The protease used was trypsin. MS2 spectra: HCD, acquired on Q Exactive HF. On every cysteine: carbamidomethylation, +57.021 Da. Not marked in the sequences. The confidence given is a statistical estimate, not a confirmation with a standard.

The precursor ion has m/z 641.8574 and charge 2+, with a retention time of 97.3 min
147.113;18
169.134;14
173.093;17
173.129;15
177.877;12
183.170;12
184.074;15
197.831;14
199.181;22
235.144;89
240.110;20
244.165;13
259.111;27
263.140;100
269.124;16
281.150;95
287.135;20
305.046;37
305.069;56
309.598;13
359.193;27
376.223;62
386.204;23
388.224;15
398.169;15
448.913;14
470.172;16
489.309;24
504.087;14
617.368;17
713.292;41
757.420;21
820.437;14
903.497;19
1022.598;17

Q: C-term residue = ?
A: Valine, written V.

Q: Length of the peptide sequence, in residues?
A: 11 amino acid residues.

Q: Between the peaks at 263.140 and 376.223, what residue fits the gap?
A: The interval measures 113.083 and matches leucine or isoleucine (L/I), residue mass 113.084.

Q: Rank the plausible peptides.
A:
1) VYLIQGTQVYV, 0.99

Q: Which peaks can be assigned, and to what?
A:
b2: 263.140
y2: 281.150
a2: 235.144
b3: 376.223
b4: 489.309
int(GTQV): 386.204
b7-H2O: 757.420
int(QGT): 287.135
b8: 903.497
b5: 617.368
int(QGT-H2O): 269.124

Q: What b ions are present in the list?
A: b2, b3, b4, b5 and b8.

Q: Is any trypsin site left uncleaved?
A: No missed sites.

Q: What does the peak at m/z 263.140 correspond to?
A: At m/z 263.140 the ion is b2, which denotes the first 2 residues (VY), charge 1+.

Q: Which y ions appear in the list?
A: y2.